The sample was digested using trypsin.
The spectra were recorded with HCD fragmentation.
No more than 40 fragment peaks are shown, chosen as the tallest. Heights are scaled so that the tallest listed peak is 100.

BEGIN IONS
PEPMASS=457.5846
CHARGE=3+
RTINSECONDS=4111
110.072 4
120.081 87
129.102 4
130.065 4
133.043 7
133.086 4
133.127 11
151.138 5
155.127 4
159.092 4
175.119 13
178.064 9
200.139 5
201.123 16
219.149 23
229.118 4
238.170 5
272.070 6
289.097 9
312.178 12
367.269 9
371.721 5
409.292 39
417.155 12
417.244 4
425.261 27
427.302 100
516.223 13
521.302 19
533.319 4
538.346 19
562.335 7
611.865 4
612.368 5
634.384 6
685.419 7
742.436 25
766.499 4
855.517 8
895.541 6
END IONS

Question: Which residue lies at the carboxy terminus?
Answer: R (arginine).

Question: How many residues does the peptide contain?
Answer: Residues: 11.

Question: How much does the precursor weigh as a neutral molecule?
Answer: M = (m/z − 1.00728) × 3 = 1369.732 Da.

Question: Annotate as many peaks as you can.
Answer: 120.081 (Imm-F); 425.261 (y3); 742.436 (y6); 538.346 (y4); 175.119 (y1); 516.223 (b4); 312.178 (y2); 417.155 (b3); 289.097 (b2); 855.517 (y7); 685.419 (y5); 133.043 (a1); 272.070 (b2-NH3); 371.721 (y6 2+); 110.072 (Imm-H); 533.319 (y9-NH3 2+)

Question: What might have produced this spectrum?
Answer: C(+57.02)QQVLGFLLHR
Assignment confidence: confident, 99%
Also possible: n/a

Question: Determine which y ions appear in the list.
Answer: y1, y2, y3, y4, y5, y6 and y7.

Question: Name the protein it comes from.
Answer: Synaptotagmin-like protein 3 (SYTL3, Q4VX76), residues 66 to 76.

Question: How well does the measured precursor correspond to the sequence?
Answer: Compared with the calculated m/z (457.5836), the error amounts to +2.3 ppm.

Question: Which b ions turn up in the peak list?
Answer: b2, b3 and b4.